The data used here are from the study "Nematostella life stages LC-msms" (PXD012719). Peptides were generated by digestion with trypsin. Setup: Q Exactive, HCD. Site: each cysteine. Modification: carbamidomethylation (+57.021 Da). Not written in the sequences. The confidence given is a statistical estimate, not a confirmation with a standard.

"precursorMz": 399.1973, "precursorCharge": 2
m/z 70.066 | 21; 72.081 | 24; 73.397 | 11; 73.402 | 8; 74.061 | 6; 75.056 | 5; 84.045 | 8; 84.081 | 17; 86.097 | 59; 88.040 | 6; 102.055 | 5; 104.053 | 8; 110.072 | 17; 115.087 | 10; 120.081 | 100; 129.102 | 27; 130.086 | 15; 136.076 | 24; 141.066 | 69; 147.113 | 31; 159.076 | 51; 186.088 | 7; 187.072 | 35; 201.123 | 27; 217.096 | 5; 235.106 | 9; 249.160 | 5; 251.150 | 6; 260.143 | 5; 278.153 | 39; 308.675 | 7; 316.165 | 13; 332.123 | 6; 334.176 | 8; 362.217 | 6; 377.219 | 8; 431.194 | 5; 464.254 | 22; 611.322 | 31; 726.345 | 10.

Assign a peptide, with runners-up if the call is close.
ADFSVMK
Conf.: firm

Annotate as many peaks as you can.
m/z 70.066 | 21 n/a; 72.081 | 24 Imm-V; 73.397 | 11 n/a; 73.402 | 8 n/a; 74.061 | 6 n/a; 75.056 | 5 n/a; 84.045 | 8 n/a; 84.081 | 17 Imm-K-NH3; 86.097 | 59 n/a; 88.040 | 6 Imm-D; 102.055 | 5 n/a; 104.053 | 8 Imm-M; 110.072 | 17 n/a; 115.087 | 10 n/a; 120.081 | 100 Imm-F; 129.102 | 27 y1-H2O; 130.086 | 15 y1-NH3; 136.076 | 24 n/a; 141.066 | 69 n/a; 147.113 | 31 y1; 159.076 | 51 a2; 186.088 | 7 n/a; 187.072 | 35 b2; 201.123 | 27 n/a; 217.096 | 5 int(FS-H2O); 235.106 | 9 int(FS); 249.160 | 5 n/a; 251.150 | 6 n/a; 260.143 | 5 y2-H2O; 278.153 | 39 y2; 308.675 | 7 n/a; 316.165 | 13 int(FSV-H2O); 332.123 | 6 n/a; 334.176 | 8 int(FSV); 362.217 | 6 n/a; 377.219 | 8 y3; 431.194 | 5 n/a; 464.254 | 22 y4; 611.322 | 31 y5; 726.345 | 10 y6.

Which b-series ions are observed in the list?
b2.

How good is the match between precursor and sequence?
Theory gives m/z 399.1967; the error is then +1.4 ppm.